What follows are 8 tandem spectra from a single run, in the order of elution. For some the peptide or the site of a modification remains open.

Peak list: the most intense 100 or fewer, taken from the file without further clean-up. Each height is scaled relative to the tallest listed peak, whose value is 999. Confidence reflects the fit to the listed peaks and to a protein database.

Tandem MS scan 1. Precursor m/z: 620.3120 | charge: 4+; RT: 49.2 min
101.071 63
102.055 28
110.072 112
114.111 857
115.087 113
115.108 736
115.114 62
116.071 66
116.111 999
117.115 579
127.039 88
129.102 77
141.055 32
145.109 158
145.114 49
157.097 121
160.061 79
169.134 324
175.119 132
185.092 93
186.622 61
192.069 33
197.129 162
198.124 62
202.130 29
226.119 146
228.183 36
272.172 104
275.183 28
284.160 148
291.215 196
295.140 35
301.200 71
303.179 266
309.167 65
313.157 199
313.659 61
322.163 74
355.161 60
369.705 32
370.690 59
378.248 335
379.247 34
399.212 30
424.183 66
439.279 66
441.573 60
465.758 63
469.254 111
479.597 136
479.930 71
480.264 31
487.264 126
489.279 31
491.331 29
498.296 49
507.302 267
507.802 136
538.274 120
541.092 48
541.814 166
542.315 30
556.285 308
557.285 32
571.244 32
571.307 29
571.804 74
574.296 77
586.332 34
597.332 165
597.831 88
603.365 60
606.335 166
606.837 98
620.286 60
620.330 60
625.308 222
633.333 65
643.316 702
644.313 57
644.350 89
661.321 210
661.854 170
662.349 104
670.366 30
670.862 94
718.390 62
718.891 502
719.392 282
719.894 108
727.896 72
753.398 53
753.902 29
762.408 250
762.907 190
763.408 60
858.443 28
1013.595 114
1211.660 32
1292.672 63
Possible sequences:
- [iTRAQ4plex]-GTPSSSPVSPQES[Phospho]PK[iTRAQ4plex]HESK[iTRAQ4plex] - 99%
Molecular formula: C94[13C]9H169N27[15N]3O38P
Calculated monoisotopic mass: 2477.2165 Da
Backbone bonds with an ion: 9 of 18
Organism: Mus musculus
Annotation: 101.071 -> immonium Q, 102.055 -> immonium E, 110.072 -> immonium H, 114.111 -> reporter ion, 115.108 -> reporter ion, 115.114 -> reporter ion, 116.111 -> reporter ion, 117.115 -> reporter ion, 145.109 -> intact tag, 157.097 -> int. PS-CO, 169.134 -> int. PV-CO, 185.092 -> int. PS, 197.129 -> int. PV, 198.124 -> int. PQ-CO, 202.130 -> b1, 226.119 -> int. PQ, 275.183 -> a2, 284.160 -> int. SPV, 291.215 -> y1, 303.179 -> b2, 355.161 -> int. PQE, 378.248 -> y2, 379.247 -> y2 isotope, 469.254 -> b4-H2O, 487.264 -> b4, 489.279 -> y3-H2O, 498.296 -> y6-H2O 2+, 507.302 -> y6 2+, 507.802 -> y6 2+ isotope, 541.814 -> y7-H3PO4 2+, 542.315 -> y7-H3PO4 2+ isotope, 556.285 -> b5-H2O, 557.285 -> b5-H2O isotope, 574.296 -> b5, 606.335 -> y8-H3PO4 2+, 606.837 -> y8-H3PO4 2+ isotope, 633.333 -> a6, 643.316 -> b6-H2O, 644.350 -> y4, 661.321 -> b6, 670.366 -> y9-H3PO4 2+, 718.891 -> y10-H3PO4 2+, 719.392 -> y10-H3PO4 2+ isotope, 719.894 -> y10-H3PO4 2+ 2nd isotope, 762.408 -> y11-H3PO4 2+, 762.907 -> y11-H3PO4 2+ isotope, 763.408 -> y11-H3PO4 2+ 2nd isotope, 1013.595 -> y6, 1211.660 -> y8-H3PO4

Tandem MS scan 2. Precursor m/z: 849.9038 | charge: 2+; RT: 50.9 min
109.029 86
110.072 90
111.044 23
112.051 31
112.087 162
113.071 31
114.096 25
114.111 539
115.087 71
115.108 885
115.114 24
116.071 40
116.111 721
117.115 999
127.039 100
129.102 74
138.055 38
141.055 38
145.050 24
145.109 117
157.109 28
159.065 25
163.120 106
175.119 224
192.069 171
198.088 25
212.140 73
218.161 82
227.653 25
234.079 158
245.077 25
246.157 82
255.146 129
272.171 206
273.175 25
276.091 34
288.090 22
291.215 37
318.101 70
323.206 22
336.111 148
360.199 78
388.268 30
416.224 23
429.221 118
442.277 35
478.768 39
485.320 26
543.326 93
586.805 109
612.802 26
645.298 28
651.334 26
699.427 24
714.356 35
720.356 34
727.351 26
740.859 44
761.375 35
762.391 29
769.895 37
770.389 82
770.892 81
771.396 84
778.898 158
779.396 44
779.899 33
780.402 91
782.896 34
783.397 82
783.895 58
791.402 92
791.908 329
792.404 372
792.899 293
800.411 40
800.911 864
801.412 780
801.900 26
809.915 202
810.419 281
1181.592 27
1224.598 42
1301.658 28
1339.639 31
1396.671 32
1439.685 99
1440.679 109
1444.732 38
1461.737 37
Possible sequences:
- [iTRAQ4plex]-TNS[Phospho]SEQERTGLPR - 95%
Molecular formula: C62[13C]3H112N22[15N]O28P
Calculated monoisotopic mass: 1697.7856 Da
Backbone bonds with an ion: 9 of 12
Organism: Mus musculus
Annotation: 112.087 -> immonium R-NH3, 114.111 -> reporter ion, 115.108 -> reporter ion, 115.114 -> reporter ion, 116.111 -> reporter ion, 117.115 -> reporter ion, 145.109 -> intact tag, 157.109 -> y1-H2O, 175.119 -> y1, 218.161 -> a1, 246.157 -> b1, 255.146 -> y2-NH3, 272.171 -> y2, 273.175 -> y2 isotope, 360.199 -> b2, 429.221 -> b3-H3PO4, 442.277 -> y4, 478.768 -> y8 2+, 543.326 -> y5, 586.805 -> y10 2+, 645.298 -> b5-H3PO4, 699.427 -> y6, 800.911 -> prec-H3PO4 2+, 801.412 -> prec-H3PO4 2+ isotope

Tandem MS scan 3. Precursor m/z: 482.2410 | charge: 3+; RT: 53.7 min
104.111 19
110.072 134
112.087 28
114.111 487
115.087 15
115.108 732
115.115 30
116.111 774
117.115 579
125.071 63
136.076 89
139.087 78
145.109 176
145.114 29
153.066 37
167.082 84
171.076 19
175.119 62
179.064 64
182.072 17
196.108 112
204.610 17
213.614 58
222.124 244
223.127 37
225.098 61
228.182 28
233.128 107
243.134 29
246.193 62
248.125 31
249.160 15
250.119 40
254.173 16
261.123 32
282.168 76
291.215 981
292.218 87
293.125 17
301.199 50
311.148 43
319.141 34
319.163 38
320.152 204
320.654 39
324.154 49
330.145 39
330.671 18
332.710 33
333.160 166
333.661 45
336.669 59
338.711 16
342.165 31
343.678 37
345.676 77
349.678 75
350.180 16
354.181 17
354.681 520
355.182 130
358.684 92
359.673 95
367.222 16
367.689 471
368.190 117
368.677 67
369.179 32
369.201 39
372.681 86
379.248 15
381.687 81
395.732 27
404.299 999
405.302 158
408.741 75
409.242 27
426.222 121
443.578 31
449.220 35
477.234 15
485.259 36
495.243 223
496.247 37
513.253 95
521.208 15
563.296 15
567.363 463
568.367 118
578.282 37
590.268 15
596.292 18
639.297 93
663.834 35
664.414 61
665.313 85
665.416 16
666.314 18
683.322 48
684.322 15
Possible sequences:
- [iTRAQ4plex]-HSGSTS[Phospho]PYLK[iTRAQ4plex] - 90%
Molecular formula: C55[13C]6H98N15[15N]2O21P
Calculated monoisotopic mass: 1443.7003 Da
Backbone bonds with an ion: 8 of 9
Organism: Mus musculus
Annotation: 110.072 -> immonium H, 114.111 -> reporter ion, 115.108 -> reporter ion, 115.115 -> reporter ion, 116.111 -> reporter ion, 117.115 -> reporter ion, 136.076 -> immonium Y, 145.109 -> intact tag, 204.610 -> b3-H2O 2+, 213.614 -> b3 2+, 233.128 -> int. PY-CO, 248.125 -> b4-H2O 2+, 254.173 -> a1, 261.123 -> int. PY, 282.168 -> b1, 291.215 -> y1, 292.218 -> y1 isotope, 332.710 -> y4 2+, 342.165 -> b6-H3PO4 2+, 367.222 -> y5-H3PO4 2+, 369.201 -> b2, 404.299 -> y2, 405.302 -> y2 isotope, 426.222 -> b3, 485.259 -> a4, 495.243 -> b4-H2O, 496.247 -> b4-H2O isotope, 513.253 -> b4, 521.208 -> b8 2+, 567.363 -> y3, 568.367 -> y3 isotope, 596.292 -> b5-H2O, 664.414 -> y4, 665.416 -> y4 isotope, 683.322 -> b6-H3PO4, 684.322 -> b6-H3PO4 isotope

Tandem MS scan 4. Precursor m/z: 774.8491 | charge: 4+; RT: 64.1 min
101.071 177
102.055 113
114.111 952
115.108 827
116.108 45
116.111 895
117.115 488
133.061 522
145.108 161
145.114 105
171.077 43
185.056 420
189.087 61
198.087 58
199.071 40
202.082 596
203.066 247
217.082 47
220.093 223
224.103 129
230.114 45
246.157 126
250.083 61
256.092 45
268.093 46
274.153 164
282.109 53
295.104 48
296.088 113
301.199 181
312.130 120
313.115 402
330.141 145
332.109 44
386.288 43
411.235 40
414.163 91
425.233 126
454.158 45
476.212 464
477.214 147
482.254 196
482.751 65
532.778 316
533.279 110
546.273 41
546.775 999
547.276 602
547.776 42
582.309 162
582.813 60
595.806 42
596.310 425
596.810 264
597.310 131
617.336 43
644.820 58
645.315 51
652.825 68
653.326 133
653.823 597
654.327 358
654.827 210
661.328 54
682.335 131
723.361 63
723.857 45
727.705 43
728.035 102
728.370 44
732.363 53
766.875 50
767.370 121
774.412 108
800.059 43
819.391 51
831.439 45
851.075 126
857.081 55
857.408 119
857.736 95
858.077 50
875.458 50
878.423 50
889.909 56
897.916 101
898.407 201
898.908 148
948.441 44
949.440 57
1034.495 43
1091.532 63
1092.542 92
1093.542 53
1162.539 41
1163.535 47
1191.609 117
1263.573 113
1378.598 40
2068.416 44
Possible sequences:
- [iTRAQ4plex]-ESDTK[iTRAQ4plex]NEVNGTSEDIK[iTRAQ4plex]S[Phospho]EGDTQSN - 30%
- [iTRAQ4plex]-ESDTK[iTRAQ4plex]NEVNGTS[Phospho]EDIK[iTRAQ4plex]SEGDTQSN - 25%
- [iTRAQ4plex]-ESDTK[iTRAQ4plex]NEVNGTSEDIK[iTRAQ4plex]SEGDT[Phospho]QSN - 20%
- [iTRAQ4plex]-ESDTK[iTRAQ4plex]NEVNGT[Phospho]SEDIK[iTRAQ4plex]SEGDTQSN - 10%
These differ only in where the modification sits.
Organism: Mus musculus
Annotation (best match): 101.071 -> immonium Q, 102.055 -> immonium E, 114.111 -> reporter ion, 115.108 -> reporter ion, 116.108 -> reporter ion, 116.111 -> reporter ion, 117.115 -> reporter ion, 133.061 -> y1, 145.108 -> intact tag, 171.077 -> int. TS-H2O, 189.087 -> int. TS, 199.071 -> int. DT-H2O, 202.082 -> y2-H2O, 203.066 -> y2-NH3, 217.082 -> int. DT, 220.093 -> y2, 230.114 -> int. TQ, 246.157 -> a1, 274.153 -> b1, 330.141 -> y3-H2O, 332.109 -> int. SED, 386.288 -> int. IK[iTRAQ4plex], 425.233 -> b5 2+, 476.212 -> b3, 477.214 -> b3 isotope, 482.254 -> b6 2+, 482.751 -> b6 2+ isotope, 546.775 -> b7 2+, 547.276 -> b7 2+ isotope, 547.776 -> b7 2+ 2nd isotope, 596.310 -> b8 2+, 596.810 -> b8 2+ isotope, 597.310 -> b8 2+ 2nd isotope, 617.336 -> int. TK[iTRAQ4plex]NE, 644.820 -> b9-NH3 2+, 653.326 -> b9 2+, 723.361 -> b11-H2O 2+, 723.857 -> b11-H2O 2+ isotope, 732.363 -> b11 2+, 766.875 -> b12-H2O 2+, 767.370 -> b12-NH3 2+, 831.439 -> b5-H2O, 897.916 -> b14 2+, 1092.542 -> b7, 1093.542 -> b7 isotope, 1191.609 -> b8

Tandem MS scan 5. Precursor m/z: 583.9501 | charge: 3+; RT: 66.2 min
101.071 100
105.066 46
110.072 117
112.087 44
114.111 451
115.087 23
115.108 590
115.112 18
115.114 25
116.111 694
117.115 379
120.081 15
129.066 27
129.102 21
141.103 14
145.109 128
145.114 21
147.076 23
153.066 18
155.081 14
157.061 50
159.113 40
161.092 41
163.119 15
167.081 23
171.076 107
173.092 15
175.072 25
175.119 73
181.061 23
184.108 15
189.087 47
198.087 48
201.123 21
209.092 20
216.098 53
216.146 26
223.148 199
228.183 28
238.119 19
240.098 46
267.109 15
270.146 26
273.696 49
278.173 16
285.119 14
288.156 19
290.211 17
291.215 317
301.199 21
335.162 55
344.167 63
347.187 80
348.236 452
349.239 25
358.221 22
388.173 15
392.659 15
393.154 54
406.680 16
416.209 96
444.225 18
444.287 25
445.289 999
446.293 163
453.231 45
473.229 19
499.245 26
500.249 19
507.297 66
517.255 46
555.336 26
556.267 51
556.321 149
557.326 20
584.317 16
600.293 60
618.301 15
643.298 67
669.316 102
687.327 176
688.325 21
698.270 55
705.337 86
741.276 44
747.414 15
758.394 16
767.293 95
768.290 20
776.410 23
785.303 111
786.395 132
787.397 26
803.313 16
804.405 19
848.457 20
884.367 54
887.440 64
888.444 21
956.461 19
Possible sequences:
- [iTRAQ4plex]-AMS[Phospho]TTSVTSSQPGK[iTRAQ4plex] - 90%
- [iTRAQ4plex]-AMST[Phospho]TSVTSSQPGK[iTRAQ4plex] - 5%
These differ only in where the modification sits.
Molecular formula: C63[13C]6H121N18[15N]2O28PS
Calculated monoisotopic mass: 1748.8260 Da
Backbone bonds with an ion: 8 of 13
Organism: Mus musculus
Annotation (best match): 101.071 -> immonium Q, 114.111 -> reporter ion, 115.108 -> reporter ion, 115.112 -> reporter ion, 115.114 -> reporter ion, 116.111 -> reporter ion, 117.115 -> reporter ion, 145.109 -> intact tag, 147.076 -> int. SS-CO, 155.081 -> int. PG, 157.061 -> int. SS-H2O, 161.092 -> int. TS-CO, 171.076 -> int. TS-H2O, 175.072 -> int. SS, 189.087 -> int. TS, 198.087 -> int. SQ-H2O, 201.123 -> int. VT, 216.098 -> int. SQ, 216.146 -> b1, 223.148 -> y3 2+, 270.146 -> int. TSV-H2O, 288.156 -> int. TSV, 291.215 -> y1, 347.187 -> b2, 348.236 -> y2, 349.239 -> y2 isotope, 416.209 -> b3-H3PO4, 445.289 -> y3, 446.293 -> y3 isotope, 517.255 -> b4-H3PO4, 555.336 -> y4-H2O, 556.321 -> y4-NH3, 557.326 -> y4-NH3 isotope, 618.301 -> b5-H3PO4, 698.270 -> b5-H2O, 705.337 -> b6-H3PO4, 747.414 -> y6, 785.303 -> b6-H2O, 803.313 -> b6, 804.405 -> b7-H3PO4, 848.457 -> y7, 884.367 -> b7-H2O

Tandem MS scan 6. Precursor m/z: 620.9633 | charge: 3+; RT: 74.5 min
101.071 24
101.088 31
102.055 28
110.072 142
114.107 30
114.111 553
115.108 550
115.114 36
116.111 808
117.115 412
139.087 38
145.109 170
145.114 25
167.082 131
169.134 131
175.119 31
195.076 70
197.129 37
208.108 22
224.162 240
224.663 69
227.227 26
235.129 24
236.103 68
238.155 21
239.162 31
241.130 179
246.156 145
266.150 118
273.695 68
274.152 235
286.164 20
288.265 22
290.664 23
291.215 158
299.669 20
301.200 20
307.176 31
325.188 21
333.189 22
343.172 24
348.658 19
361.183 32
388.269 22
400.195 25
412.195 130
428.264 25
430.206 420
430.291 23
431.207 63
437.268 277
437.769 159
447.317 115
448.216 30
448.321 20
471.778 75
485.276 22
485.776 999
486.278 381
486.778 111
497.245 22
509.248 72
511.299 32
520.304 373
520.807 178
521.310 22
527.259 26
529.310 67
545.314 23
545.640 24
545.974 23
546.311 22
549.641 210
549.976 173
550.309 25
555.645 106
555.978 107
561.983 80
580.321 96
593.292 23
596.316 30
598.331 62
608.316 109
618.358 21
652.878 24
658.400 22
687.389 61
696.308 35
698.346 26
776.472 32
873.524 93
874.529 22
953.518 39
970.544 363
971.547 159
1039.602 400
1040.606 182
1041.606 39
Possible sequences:
- [iTRAQ4plex]-ESS[Phospho]PVPS[Phospho]PTLDRK[iTRAQ4plex] - 98%
Molecular formula: C68[13C]6H127N19[15N]2O30P2
Calculated monoisotopic mass: 1859.8675 Da
Backbone bonds with an ion: 6 of 12
Organism: Mus musculus
Annotation: 102.055 -> immonium E, 114.107 -> reporter ion, 114.111 -> reporter ion, 115.108 -> reporter ion, 115.114 -> reporter ion, 116.111 -> reporter ion, 117.115 -> reporter ion, 145.109 -> intact tag, 224.162 -> y2 2+, 224.663 -> y2 2+ isotope, 246.156 -> a1, 274.152 -> b1, 291.215 -> y1, 333.189 -> a2, 343.172 -> b2-H2O, 361.183 -> b2, 428.264 -> y6-H2O 2+, 430.206 -> b3-H3PO4, 430.291 -> y2-NH3, 431.207 -> b3-H3PO4 isotope, 437.268 -> y6 2+, 437.769 -> y6 2+ isotope, 447.317 -> y2, 448.321 -> y2 isotope, 471.778 -> y7-H3PO4 2+, 520.304 -> y8-H3PO4 2+, 520.807 -> y8-H3PO4 2+ isotope, 521.310 -> y8-H3PO4 2+ 2nd isotope, 527.259 -> b4-H3PO4, 545.314 -> y3-NH3, 658.400 -> y4-NH3, 776.472 -> y5, 873.524 -> y6, 874.529 -> y6 isotope, 1039.602 -> y8-H3PO4, 1040.606 -> y8-H3PO4 isotope, 1041.606 -> y8-H3PO4 2nd isotope

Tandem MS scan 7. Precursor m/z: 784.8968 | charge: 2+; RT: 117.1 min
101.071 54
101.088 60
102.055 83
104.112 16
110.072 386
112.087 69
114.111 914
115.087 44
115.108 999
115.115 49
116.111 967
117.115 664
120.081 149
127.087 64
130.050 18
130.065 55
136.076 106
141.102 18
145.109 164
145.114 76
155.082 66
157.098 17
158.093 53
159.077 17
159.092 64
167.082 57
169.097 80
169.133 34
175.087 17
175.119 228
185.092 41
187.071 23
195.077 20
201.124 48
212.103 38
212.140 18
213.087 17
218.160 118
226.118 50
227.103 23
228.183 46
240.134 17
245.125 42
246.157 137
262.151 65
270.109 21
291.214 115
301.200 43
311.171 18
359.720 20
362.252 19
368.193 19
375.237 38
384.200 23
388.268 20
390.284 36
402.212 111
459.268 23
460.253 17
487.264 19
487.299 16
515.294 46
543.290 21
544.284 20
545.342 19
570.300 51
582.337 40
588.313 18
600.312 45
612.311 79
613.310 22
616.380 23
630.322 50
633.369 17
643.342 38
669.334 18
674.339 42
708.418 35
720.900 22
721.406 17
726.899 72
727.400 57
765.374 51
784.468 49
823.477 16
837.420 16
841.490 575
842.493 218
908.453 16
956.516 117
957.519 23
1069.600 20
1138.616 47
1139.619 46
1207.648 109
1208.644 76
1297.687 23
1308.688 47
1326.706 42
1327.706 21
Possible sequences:
- [iTRAQ4plex]-TSS[Phospho]LDGPAAAVLSR - 98%
Molecular formula: C60[13C]3H110N18[15N]O25P
Calculated monoisotopic mass: 1567.7729 Da
Backbone bonds with an ion: 9 of 13
Organism: Mus musculus
Annotation: 112.087 -> immonium R-NH3, 114.111 -> reporter ion, 115.108 -> reporter ion, 115.115 -> reporter ion, 116.111 -> reporter ion, 117.115 -> reporter ion, 145.109 -> intact tag, 158.093 -> y1-NH3, 175.119 -> y1, 218.160 -> a1, 226.118 -> int. GPA, 240.134 -> int. PAA, 245.125 -> y2-NH3, 246.157 -> b1, 262.151 -> y2, 270.109 -> int. DGP, 311.171 -> int. PAAA, 375.237 -> y3, 402.212 -> b3-H3PO4, 515.294 -> b4-H3PO4, 545.342 -> y5, 616.380 -> y6, 630.322 -> b5-H3PO4, 823.477 -> y9-H2O, 841.490 -> y9, 842.493 -> y9 isotope, 956.516 -> y10, 957.519 -> y10 isotope, 1069.600 -> y11, 1138.616 -> y12-H3PO4, 1139.619 -> y12-H3PO4 isotope

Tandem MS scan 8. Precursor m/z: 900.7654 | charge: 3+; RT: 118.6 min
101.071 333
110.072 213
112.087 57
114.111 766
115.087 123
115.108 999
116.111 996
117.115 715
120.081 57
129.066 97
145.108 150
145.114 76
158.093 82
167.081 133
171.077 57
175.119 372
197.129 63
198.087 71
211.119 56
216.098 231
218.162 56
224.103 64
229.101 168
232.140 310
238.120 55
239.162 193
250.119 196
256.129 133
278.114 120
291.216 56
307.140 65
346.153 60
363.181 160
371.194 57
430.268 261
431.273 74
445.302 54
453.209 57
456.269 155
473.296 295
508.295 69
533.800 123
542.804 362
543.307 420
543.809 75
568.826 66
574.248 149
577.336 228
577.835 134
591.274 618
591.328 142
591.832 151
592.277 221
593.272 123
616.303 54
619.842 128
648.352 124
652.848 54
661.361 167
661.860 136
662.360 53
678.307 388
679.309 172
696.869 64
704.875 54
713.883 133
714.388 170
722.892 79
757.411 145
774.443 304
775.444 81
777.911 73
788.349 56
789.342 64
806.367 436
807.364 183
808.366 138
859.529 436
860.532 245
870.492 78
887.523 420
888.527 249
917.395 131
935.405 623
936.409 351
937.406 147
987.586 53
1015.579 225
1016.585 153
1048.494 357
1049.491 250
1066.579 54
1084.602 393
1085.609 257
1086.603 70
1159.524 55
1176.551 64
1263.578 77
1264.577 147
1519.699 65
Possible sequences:
- [iTRAQ4plex]-TARPFGIQS[Phospho]PGTSQIEQSPMMGR - 99%
Molecular formula: C108[13C]3H183N33[15N]O38PS2
Calculated monoisotopic mass: 2699.2683 Da
Backbone bonds with an ion: 14 of 22
Organism: Mus musculus
Annotation: 101.071 -> immonium Q, 112.087 -> immonium R-NH3, 114.111 -> reporter ion, 115.108 -> reporter ion, 116.111 -> reporter ion, 117.115 -> reporter ion, 120.081 -> immonium F, 145.108 -> intact tag, 158.093 -> y1-NH3, 175.119 -> y1, 198.087 -> int. SQ-H2O, 216.098 -> int. SQ, 218.162 -> a1, 229.101 -> int. PM, 232.140 -> y2, 238.120 -> int. PGT-H2O, 256.129 -> int. PGT, 346.153 -> y3-NH3, 363.181 -> y3, 371.194 -> int. QIE, 445.302 -> a3, 456.269 -> b3-NH3, 473.296 -> b3, 508.295 -> b8 2+, 542.804 -> b9-H3PO4 2+, 543.307 -> b9-H3PO4 2+ isotope, 543.809 -> b9-H3PO4 2+ 2nd isotope, 574.248 -> y5-NH3, 591.274 -> y5, 591.328 -> b10-H3PO4 2+, 591.832 -> b10-H3PO4 2+ isotope, 592.277 -> y5 isotope, 619.842 -> b11-H3PO4 2+, 678.307 -> y6, 679.309 -> y6 isotope, 713.883 -> b13-H3PO4 2+, 714.388 -> b13-H3PO4 2+ isotope, 757.411 -> b6-NH3, 774.443 -> b6, 775.444 -> b6 isotope, 777.911 -> b14-H3PO4 2+, 788.349 -> y7-H2O, 789.342 -> y7-NH3, 806.367 -> y7, 807.364 -> y7 isotope, 808.366 -> y7 2nd isotope, 859.529 -> a7, 860.532 -> a7 isotope, 870.492 -> b7-NH3, 887.523 -> b7, 888.527 -> b7 isotope, 917.395 -> y8-H2O, 935.405 -> y8, 936.409 -> y8 isotope, 937.406 -> y8 2nd isotope, 987.586 -> a8, 1015.579 -> b8, 1016.585 -> b8 isotope, 1048.494 -> y9, 1049.491 -> y9 isotope, 1084.602 -> b9-H3PO4, 1085.609 -> b9-H3PO4 isotope, 1086.603 -> b9-H3PO4 2nd isotope, 1159.524 -> y10-NH3, 1176.551 -> y10, 1263.578 -> y11

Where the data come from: Biological source: Mus musculus. The sample: material: primary astrocytes; extract: singly phosphorylated peptides; fraction: 2. The digesting enzyme was trypsin. The peptides were measured on Q Exactive.